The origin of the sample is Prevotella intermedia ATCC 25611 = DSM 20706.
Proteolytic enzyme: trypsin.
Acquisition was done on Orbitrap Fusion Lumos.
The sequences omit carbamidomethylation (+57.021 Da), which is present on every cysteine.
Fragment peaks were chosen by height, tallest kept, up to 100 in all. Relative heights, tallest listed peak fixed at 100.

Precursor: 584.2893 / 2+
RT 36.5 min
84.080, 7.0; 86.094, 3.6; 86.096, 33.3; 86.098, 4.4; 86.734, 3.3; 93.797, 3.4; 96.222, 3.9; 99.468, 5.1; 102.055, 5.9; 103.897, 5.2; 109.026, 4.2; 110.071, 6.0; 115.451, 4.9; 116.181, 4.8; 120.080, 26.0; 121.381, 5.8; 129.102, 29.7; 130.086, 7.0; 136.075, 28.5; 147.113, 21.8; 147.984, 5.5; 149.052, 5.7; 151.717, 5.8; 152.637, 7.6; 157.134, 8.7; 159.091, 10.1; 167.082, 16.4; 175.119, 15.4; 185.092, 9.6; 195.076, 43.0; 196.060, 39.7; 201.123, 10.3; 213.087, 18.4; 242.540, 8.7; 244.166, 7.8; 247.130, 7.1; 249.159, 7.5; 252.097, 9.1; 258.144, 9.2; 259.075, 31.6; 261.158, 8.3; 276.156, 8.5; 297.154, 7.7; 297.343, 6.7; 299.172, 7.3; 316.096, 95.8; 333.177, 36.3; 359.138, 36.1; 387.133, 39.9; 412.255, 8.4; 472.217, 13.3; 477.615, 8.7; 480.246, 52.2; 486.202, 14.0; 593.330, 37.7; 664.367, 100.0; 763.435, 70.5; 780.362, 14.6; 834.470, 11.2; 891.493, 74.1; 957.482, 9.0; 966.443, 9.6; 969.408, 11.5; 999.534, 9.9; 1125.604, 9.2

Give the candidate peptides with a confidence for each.
EM(+15.99)GAVALFGEK (99%)

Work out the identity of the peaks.
147.113: y1
276.156: y2
333.177: y3
480.246: y4
593.330: y5
664.367: y6
763.435: y7
834.470: y8
891.493: y9
129.102: y1-H2O
130.086: y1-NH3
258.144: y2-H2O
213.087: b2-CH4SO
259.075: b2-H2O
316.096: b3-H2O
387.133: b4-H2O
486.202: b5-H2O
102.055: a1
261.158: internal LF
299.172: internal GAVA
84.080: K-NH3 immonium
86.096: L/I immonium
120.080: F immonium

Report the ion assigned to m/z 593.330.
It is y5 at m/z 593.330: the last 5 residues (LFGEK), charge 1+.

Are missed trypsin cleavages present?
Missed sites: 0.